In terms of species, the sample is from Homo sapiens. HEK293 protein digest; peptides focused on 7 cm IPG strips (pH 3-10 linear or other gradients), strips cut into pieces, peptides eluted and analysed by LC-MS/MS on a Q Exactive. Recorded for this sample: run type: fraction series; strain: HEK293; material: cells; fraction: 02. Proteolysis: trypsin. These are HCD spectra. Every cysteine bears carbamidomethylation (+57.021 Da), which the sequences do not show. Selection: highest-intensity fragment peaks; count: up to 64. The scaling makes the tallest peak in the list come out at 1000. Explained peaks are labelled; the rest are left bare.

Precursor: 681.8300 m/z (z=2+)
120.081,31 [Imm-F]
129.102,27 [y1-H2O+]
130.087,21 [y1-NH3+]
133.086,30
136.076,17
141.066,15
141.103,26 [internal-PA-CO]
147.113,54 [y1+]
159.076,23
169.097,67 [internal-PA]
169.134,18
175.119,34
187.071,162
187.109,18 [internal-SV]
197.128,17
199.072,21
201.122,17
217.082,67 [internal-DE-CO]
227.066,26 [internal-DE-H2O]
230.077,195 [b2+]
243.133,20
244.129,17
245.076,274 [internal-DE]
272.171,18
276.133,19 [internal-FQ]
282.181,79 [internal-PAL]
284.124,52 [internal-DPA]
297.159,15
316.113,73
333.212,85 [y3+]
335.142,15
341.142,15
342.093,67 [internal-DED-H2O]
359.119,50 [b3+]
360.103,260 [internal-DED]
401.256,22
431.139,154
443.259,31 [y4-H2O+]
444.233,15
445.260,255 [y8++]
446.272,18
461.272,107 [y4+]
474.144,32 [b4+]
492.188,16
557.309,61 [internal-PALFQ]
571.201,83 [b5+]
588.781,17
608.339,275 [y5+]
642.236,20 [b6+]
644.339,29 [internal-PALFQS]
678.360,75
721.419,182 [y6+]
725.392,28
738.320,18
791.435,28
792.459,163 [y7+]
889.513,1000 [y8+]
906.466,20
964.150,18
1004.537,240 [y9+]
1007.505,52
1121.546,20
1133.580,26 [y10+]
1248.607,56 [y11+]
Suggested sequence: (carb)-ADEDPALFQSVK
Confidence in the match: 99%
Modifications: carbamylation on the N-terminus
Molecular formula: C59H91N15O22
Monoisotopic mass: 1361.6463 Da
Precursor error: -0.6 ppm
Matched intensity: 79%
Bond coverage: 10 of 11
Observed mass: 1361.645 Da
Residues the ladder does not order: S10-V11